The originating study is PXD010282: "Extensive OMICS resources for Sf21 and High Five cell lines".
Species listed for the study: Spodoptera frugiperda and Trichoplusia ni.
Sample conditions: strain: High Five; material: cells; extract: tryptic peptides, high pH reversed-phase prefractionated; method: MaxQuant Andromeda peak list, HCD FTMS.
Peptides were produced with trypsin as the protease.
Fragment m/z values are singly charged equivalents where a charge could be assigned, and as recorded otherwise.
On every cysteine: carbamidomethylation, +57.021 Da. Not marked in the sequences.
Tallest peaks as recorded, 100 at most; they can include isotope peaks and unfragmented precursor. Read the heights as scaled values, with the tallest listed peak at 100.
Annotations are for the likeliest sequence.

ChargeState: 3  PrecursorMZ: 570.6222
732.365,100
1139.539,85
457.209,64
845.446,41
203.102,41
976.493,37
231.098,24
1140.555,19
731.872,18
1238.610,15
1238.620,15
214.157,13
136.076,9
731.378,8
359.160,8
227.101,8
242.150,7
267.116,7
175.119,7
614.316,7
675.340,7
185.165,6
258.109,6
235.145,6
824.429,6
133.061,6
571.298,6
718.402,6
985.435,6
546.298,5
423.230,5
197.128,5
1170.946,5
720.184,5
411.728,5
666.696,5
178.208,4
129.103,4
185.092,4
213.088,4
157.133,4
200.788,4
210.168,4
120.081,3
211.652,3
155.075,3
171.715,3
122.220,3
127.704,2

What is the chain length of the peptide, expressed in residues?
Its length is 14 residues.

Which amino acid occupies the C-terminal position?
Arginine, i.e. R.

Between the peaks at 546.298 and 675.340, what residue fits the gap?
The gap is 129.042, which matches glutamate (E), residue mass 129.043.

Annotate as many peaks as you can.
imm(Y) (136.076), y1+ (175.119), a2+ (203.102), b2-H2O+ (213.088), internal QI-CO (214.157), b2+ (231.098), internal QI (242.150), internal EQ (258.109), b3+ (359.160), y7++ (423.230), y4+ (546.298), y5+ (675.340), y12-H2O++ (731.378), y12-NH3++ (731.872), y6+ (732.365), y7+ (845.446), y8+ (976.493), y9+ (1139.539), y10+ (1238.620)

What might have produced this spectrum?
TEQIVYMIGENEKR
P(correct): 99%

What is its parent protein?
Probable ATP-dependent RNA helicase DDX23 (LOC113492947, A0A7E5VDZ7, Trichoplusia ni), residues 654 to 667.

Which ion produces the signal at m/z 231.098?
The peak at m/z 231.098 is the ion b2+, which here means the first 2 residues (TE), charge 1+.

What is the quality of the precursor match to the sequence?
Calculation gives m/z 570.6224, hence an error of -0.4 ppm.

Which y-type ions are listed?
y1, y4, y5, y6, y7, y8, y9 and y10.